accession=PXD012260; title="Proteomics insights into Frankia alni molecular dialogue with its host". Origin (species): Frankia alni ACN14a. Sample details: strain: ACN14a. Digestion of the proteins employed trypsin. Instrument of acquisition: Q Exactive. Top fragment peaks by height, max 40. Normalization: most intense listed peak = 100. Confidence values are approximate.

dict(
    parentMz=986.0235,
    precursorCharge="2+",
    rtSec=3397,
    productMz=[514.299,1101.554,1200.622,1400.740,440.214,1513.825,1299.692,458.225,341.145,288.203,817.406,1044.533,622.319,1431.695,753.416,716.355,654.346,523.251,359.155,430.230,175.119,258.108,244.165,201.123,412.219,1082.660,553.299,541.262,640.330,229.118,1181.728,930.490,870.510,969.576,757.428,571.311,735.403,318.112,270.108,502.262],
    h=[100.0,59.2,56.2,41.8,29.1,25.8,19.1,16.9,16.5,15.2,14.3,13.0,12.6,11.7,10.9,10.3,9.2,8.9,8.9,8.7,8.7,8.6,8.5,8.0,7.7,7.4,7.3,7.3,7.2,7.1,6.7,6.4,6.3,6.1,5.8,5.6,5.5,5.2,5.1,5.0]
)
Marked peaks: 175.119 (y1), 201.123 (int TV), 258.108 (b3), 288.203 (y2), 341.145 (b4-H2O), 359.155 (b4), 430.230 (a5), 440.214 (b5-H2O), 458.225 (b5), 514.299 (y4), 553.299 (b6-H2O), 571.311 (b6), 654.346 (b7-H2O), 716.355 (y6), 753.416 (b8-H2O), 817.406 (y7), 930.490 (y8), 1044.533 (y9), 1101.554 (y10), 1200.622 (y11), 1299.692 (y12), 1400.740 (y13), 1513.825 (y14)
Top hit: AGETVITVVGNLTSDPELR
Confidence: very strong
Competing matches: none
Chemical formula: C84H143N23O31
Calculated mass: 1970.0320 Da
Share of listed intensity explained: 80%
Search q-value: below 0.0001
Source protein: Single-stranded DNA-binding protein (ssb, Q0RAR5)
Species: Frankia alni